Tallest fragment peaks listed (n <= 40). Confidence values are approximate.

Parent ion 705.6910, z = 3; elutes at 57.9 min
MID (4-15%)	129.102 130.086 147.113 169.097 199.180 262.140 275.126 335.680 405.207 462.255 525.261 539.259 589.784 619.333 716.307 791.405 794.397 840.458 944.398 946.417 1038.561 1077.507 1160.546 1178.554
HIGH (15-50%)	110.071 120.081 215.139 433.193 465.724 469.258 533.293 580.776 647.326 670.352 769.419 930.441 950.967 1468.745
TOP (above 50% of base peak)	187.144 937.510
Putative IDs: {"TLASHHPADFTPAVHASLDK": "confident, 99%"}
PTMs: none | Calculated monoisotopic mass: 2114.0545 Da | Error: -1.6 ppm | Bond coverage: 12 of 19 | Neutral mass: 2114.051 Da | Stretches of unproven order: T1-L2, A3-H6, P7-D9, S17-L18
Peak assignments:
* 147.113 = y1
* 262.140 = y2
* 462.255 = y4
* 533.293 = y5
* 670.352 = y6
* 335.680 = y6^2
* 769.419 = y7
* 840.458 = y8
* 937.510 = y9
* 469.258 = y9^2
* 1038.561 = y10
* 1468.745 = y14
* 950.967 = y18^2
* 215.139 = b2
* 647.326 = b6
* 930.441 = b9
* 465.724 = b9^2
* 1077.507 = b10
* 539.259 = b10^2
* 1178.554 = b11
* 589.784 = b11^2
* 129.102 = y1-H2O
* 130.086 = y1-NH3
* 794.397 = y15-H2O^2
* 1160.546 = b11-H2O
* 580.776 = b11-H2O^2
* 187.144 = a2
* 619.333 = a6
* 169.097 = internal-PA
* 275.126 = internal-HH
* 433.193 = internal-ASHH
* 110.071 = imm H
* 120.081 = imm F

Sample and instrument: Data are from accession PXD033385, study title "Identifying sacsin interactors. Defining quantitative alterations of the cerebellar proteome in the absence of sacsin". The study covers Homo sapiens and Mus musculus. Sample details: strain: C57BL/6; material: cerebellum; genotype: wild type; extract: whole tissue lysate (8 M urea); method: Orbitrap Exploris 480. Proteolysis: trypsin. Precursor fragmentation: HCD.